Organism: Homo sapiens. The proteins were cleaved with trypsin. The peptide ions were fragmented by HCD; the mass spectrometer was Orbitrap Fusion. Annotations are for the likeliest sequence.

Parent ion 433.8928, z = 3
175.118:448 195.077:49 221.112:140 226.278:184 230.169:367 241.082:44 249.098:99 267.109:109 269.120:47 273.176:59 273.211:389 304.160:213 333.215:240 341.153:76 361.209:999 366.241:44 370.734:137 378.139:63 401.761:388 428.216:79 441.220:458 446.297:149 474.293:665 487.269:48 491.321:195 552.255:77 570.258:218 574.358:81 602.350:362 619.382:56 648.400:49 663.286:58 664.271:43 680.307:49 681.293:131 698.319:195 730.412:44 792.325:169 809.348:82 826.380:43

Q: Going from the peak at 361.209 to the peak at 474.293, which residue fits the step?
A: Subtraction gives 113.084, which matches the residue mass of leucine or isoleucine (L/I) (113.084).

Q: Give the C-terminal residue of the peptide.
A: It is arginine (R).

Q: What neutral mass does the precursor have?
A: It comes to 1298.657 Da, via (m/z − 1.00728) × 3.

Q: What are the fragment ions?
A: 175.118 -> y1 +R, 304.160 -> y2 +E, 441.220 -> y3 +H, 221.112 -> y3²⁺, 570.258 -> y4 +E, 698.319 -> y5 +Q, 826.380 -> y6 +Q, 361.209 -> b1 +[+229.1629]-M, 474.293 -> b2 +I, 602.350 -> b3 +Q, 730.412 -> b4 +Q, 552.255 -> y4-H2O, 680.307 -> y5-H2O, 681.293 -> y5-NH3, 341.153 -> y5-NH3²⁺, 809.348 -> y6-NH3, 333.215 -> a1, 446.297 -> a2, 574.358 -> a3, 428.216 -> p-NH3³⁺, 249.098 -> internal EH-H2O, 267.109 -> internal EH, 230.169 -> intact tag

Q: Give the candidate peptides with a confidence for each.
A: [+229.1629]-MIQQEHER
Confidence: 0.99

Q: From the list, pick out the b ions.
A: b1, b2, b3 and b4.

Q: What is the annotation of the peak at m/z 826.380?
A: m/z 826.380 is y6: the last 6 residues (QQEHER), charge 1+.